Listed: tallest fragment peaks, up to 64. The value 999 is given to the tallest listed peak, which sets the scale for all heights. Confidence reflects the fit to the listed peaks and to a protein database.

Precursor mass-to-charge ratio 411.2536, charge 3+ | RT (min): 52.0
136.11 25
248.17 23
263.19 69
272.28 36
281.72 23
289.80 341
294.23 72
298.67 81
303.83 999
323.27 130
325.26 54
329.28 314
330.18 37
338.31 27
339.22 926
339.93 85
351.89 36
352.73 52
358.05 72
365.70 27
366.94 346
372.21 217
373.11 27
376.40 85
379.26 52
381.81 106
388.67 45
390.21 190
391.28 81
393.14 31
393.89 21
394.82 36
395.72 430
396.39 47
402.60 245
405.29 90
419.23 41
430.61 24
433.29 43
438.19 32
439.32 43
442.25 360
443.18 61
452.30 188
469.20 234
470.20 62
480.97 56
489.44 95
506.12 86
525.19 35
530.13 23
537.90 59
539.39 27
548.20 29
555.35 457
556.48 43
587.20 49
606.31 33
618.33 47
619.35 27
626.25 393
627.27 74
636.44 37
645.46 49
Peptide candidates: {"(+229.16)-AAPHALLGPR": "99%"}
Formula: C53[13C]4H95N16[15N]O13 | Cleavages seen: 6 of 9 | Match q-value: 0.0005 | From protein: Uncharacterized protein (PAPYR_4780, A0ABQ8ULD0) | Organism: Paratrimastix pyriformis | Observed mass: 1230.739 Da
Annotation:
329.28	y3
442.25	y4
555.35	y5
626.25	y6
372.21	b2
469.20	b3
606.31	b4
303.83	b4 2+
339.22	b5 2+
395.72	b6 2+
452.30	b7 2+
405.29	parent-H2O 3+
373.11	b2 isotope
443.18	y4 isotope
470.20	b3 isotope
556.48	y5 isotope
627.27	y6 isotope

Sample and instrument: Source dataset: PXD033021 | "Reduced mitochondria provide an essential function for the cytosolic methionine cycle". The biological material was derived from Paratrimastix pyriformis. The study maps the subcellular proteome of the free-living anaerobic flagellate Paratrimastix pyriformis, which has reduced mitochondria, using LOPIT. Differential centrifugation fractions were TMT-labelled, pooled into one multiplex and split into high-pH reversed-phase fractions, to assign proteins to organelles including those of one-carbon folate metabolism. Sample conditions: material: cells; tmt channels: differential centrifugation subcellular fractions (LOPIT). The proteins had been digested by trypsin. Fragmentation was carried out by CID, with Orbitrap Fusion as the instrument. Expect fragment mass errors of up to 0.5 m/z.